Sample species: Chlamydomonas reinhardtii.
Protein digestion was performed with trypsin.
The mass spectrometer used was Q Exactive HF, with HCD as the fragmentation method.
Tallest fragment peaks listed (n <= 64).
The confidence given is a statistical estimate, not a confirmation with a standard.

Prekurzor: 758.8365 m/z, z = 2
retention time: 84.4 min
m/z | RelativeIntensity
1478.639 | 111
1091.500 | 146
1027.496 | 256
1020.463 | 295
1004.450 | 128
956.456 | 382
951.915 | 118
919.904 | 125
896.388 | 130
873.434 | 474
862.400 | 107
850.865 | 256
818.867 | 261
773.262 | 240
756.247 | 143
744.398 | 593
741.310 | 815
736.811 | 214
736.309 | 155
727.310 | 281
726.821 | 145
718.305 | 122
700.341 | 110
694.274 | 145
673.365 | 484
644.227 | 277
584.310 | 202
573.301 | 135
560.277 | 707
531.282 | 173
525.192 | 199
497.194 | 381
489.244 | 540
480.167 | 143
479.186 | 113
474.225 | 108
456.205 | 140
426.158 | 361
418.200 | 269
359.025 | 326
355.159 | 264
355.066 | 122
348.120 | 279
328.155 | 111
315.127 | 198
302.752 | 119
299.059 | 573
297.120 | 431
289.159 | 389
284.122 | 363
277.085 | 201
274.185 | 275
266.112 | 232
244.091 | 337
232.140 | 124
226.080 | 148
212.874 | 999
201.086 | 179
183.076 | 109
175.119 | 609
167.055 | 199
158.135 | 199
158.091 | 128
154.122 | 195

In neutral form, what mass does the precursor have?
First m/z − 1.00728, then × 2: 1515.658 Da.

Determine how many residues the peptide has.
It has 14 residues.

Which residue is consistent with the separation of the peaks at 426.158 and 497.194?
The difference is 71.036, which corresponds to alanine (A), residue mass 71.037.

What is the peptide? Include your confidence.
(pyro)-QANEAM(ox)EALAAENR
Confidence: 0.99

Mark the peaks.
| m/z | ion |
|---|---|
| 158.09 | y1-NH3 |
| 175.12 | y1 |
| 183.08 | b2 |
| 289.16 | y2 |
| 297.12 | b3 |
| 315.13 | internal ANE |
| 348.12 | internal EAM(ox) |
| 418.20 | y3 |
| 426.16 | b4 |
| 479.19 | b5-H2O |
| 480.17 | b5-NH3 |
| 489.24 | y4 |
| 497.19 | b5 |
| 560.28 | y5 |
| 644.23 | b6 |
| 673.37 | y6 |
| 744.40 | y7 |
| 756.25 | b7-NH3 |
| 773.26 | b7 |
| 873.43 | y8 |
| 1020.46 | y9 |
| 1091.50 | y10 |

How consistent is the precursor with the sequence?
Calc. m/z 758.8385, error -2.6 ppm.

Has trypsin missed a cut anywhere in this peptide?
No, none.